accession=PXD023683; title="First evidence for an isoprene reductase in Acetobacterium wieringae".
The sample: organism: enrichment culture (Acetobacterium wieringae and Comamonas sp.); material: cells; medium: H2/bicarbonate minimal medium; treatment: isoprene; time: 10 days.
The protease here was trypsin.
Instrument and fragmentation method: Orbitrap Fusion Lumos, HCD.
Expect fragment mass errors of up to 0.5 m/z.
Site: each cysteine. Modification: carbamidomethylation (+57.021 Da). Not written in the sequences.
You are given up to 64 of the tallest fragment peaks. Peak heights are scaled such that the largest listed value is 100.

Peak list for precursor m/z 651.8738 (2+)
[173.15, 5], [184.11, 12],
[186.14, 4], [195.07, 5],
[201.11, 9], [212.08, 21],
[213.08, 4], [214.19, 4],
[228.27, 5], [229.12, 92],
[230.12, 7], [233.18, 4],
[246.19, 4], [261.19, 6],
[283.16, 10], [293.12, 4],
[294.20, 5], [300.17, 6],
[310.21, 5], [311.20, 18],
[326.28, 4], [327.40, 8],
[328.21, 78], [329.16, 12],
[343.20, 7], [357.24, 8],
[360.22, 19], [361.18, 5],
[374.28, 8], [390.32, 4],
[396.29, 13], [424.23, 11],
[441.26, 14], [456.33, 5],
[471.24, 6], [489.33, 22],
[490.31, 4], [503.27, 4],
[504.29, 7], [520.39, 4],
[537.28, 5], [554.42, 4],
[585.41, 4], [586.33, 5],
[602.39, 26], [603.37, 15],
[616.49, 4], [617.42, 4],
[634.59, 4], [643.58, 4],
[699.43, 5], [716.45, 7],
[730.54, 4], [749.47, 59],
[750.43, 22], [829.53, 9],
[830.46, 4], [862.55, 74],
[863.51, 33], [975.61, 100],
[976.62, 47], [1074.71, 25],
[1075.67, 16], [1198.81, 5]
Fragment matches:
| m/z | ion |
|---|---|
| 201.11 | a2+ |
| 212.08 | b2-NH3+ |
| 228.27 | y2-H2O+ |
| 229.12 | b2+ |
| 246.19 | y2+ |
| 300.17 | a3+ |
| 310.21 | b3-H2O+ |
| 311.20 | b3-NH3+ |
| 328.21 | b3+ |
| 343.20 | y3-NH3+ |
| 360.22 | y3+ |
| 361.18 | y3+ isotope |
| 424.23 | b4-NH3+ |
| 441.26 | b4+ |
| 471.24 | y4-H2O+ |
| 489.33 | y4+ |
| 490.31 | y4+ isotope |
| 537.28 | b5-NH3+ |
| 554.42 | b5+ |
| 585.41 | y5-NH3+ |
| 602.39 | y5+ |
| 749.47 | y6+ |
| 750.43 | y6+ isotope |
| 862.55 | y7+ |
| 863.51 | y7+ isotope |
| 975.61 | y8+ |
| 976.62 | y8+ isotope |
| 1074.71 | y9+ |
| 1075.67 | y9+ isotope |
Likeliest peptide: NNVLLFLENVK [0.99]
Modified residues: none
Error: -1.0 ppm